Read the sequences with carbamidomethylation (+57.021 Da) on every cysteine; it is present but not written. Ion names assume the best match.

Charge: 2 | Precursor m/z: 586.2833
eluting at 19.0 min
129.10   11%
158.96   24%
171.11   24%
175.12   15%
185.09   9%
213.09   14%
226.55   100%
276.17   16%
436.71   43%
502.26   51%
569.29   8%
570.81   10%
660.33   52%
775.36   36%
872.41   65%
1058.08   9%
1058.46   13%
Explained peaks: b2 at 171.11, y1 at 175.12, internal-PD-CO at 185.09, internal-PD at 213.09, y2 at 276.17, y8++ at 436.71, y4 at 502.26, y6 at 660.33, y7 at 775.36, y8 at 872.41, y10 at 1058.46
Match: LGEPDSAPETR, 99%
PTMs: none; Precursor error: +0.3 ppm; Share of listed intensity explained: 68%; Bonds covered: 8 of 10; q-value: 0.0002; Observed mass: 1170.552 Da

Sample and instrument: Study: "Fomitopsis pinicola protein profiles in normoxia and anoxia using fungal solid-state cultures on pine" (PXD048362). The sample material stems from Fomitopsis pinicola. Proteins were subjected to digestion with trypsin. What were the spectra measured on? Orbitrap Exploris 480.